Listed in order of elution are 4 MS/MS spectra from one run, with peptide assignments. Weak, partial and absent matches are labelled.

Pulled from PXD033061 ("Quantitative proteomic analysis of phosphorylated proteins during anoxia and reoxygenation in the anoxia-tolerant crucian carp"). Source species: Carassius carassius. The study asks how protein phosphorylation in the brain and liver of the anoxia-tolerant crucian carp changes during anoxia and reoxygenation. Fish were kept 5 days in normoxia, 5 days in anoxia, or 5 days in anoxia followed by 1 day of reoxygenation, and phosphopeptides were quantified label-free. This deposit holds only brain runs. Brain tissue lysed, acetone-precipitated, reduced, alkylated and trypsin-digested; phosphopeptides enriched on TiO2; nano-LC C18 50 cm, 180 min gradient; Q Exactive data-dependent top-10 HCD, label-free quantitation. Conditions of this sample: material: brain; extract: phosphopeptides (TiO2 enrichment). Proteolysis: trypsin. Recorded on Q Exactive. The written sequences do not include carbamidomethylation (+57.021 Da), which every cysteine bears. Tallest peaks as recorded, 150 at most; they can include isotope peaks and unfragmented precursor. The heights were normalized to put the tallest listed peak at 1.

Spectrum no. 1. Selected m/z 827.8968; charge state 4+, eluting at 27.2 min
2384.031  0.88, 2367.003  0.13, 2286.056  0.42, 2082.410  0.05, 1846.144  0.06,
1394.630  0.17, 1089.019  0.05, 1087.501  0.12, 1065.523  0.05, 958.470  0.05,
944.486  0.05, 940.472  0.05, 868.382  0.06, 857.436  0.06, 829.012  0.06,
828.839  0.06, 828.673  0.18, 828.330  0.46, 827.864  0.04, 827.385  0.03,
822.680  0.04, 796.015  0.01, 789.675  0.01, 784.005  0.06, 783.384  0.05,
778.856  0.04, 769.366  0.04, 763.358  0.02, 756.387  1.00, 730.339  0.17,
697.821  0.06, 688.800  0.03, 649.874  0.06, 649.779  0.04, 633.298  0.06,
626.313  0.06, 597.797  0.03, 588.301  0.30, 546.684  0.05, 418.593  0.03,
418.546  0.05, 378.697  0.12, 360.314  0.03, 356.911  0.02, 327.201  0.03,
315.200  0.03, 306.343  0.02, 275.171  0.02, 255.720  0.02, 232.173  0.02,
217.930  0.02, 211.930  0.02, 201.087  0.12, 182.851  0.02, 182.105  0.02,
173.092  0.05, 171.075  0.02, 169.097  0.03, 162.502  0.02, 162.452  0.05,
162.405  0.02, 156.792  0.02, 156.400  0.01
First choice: AEEPAAPKEEAAAEPTKPTEETSSTPAPSEQK
ID confidence: 90%
Theoretical neutral mass: 3307.5580 Da
Protein: MARCKS-related protein-like (LOC113119555, A0A6P6RHG6)
Order not fixed by the main ion series: A1-E2, E3-A12, P15-E21, T22-S23, P26-A27, P28-E30, Q31-K32
What each peak is: 756.39 y7, 588.30 y5, 1394.63 b14, 378.70 y7++, 201.09 b2, 633.30 b13++, 857.44 y8, 626.31 PKEEAA internal, 697.82 b14++, 1089.02 b21++, 944.49 y9, 173.09 a2, 597.80 b12++, 169.10 PA internal, 327.20 PTK internal, 275.17 y2

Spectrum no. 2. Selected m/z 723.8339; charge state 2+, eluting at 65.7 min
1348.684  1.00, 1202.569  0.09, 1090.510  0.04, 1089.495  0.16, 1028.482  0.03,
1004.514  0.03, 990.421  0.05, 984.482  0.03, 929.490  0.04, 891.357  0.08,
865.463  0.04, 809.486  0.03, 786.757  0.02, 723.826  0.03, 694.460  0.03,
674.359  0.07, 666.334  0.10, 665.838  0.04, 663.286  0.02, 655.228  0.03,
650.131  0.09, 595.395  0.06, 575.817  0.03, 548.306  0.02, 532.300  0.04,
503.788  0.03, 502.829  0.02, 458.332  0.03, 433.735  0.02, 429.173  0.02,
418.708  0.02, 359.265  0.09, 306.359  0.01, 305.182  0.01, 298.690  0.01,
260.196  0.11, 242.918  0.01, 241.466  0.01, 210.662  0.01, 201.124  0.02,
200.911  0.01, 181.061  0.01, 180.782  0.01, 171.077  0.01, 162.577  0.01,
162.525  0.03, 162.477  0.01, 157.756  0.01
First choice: (pyro)-QSSGS(ph)QDVHVVLK
ID confidence: 98%
Theoretical neutral mass: 1445.6552 Da
Protein: NSFL1 cofactor p47 (LOC113094687, A0A6P6P5T9)
Order not fixed by the main ion series: Q1-Q6, L12-K13
What each peak is: 1089.50 b11-H3PO4, 260.20 y2, 1202.57 b12-H3PO4, 359.27 y3, 891.36 b9-H3PO4, 595.40 y5, 990.42 b10-H3PO4, 532.30 y10-H3PO4++, 655.23 b7-H3PO4, 458.33 y4, 503.79 y9-H3PO4++, 809.49 y7, 694.46 y6, 575.82 y11-H3PO4++, 181.06 b2-H2O, 171.08 a2

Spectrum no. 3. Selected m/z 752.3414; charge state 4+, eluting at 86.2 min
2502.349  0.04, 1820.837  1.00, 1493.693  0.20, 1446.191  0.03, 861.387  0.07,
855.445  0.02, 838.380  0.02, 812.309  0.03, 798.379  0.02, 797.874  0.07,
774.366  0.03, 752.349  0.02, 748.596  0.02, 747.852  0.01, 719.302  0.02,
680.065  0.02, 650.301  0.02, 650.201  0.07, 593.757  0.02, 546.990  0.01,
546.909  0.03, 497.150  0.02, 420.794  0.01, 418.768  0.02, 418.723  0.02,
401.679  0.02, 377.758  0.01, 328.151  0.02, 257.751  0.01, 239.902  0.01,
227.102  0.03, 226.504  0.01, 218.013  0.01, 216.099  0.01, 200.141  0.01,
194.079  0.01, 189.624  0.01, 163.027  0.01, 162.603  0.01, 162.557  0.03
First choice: SQS(ph)LTNTFNIPETPAAQHQSPSQDEAK
ID confidence: 50%
Other contenders: SQSLT(ph)NTFNIPETPAAQHQSPSQDEAK 20%; SQSLTNT(ph)FNIPETPAAQHQSPSQDEAK 10%; S(ph)QSLTNTFNIPETPAAQHQSPSQDEAK 10%
The site of the modification is ambiguous.
What each peak is (best match): 1820.84 y17, 1493.69 y14, 797.87 y15++, 861.39 y8, 774.37 y7, 227.10 PE internal, 812.31 b7, 328.15 PET internal, 798.38 y15++ 13C, 216.10 b2, 747.85 p-H2O++++

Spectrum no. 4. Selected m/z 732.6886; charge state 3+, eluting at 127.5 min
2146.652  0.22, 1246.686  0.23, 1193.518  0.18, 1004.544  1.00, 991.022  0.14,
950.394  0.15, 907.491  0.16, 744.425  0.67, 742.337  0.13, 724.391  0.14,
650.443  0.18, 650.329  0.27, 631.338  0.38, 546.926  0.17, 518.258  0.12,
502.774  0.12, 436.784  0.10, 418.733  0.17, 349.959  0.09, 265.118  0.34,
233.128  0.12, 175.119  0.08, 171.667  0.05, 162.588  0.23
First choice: YEEEVHYLEPYLEEVVR
ID confidence: 90%
Theoretical neutral mass: 2195.0423 Da
Protein: Cytochrome b-c1 complex subunit 7 (LOC113062134, A0A6P6LVQ6)
Order not fixed by the main ion series: Y1-Y7, L8-E9, E13-V16
What each peak is: 1004.54 y8, 744.43 y6, 631.34 y5, 265.12 a2, 907.49 y7, 950.39 b7, 502.77 y8++, 175.12 y1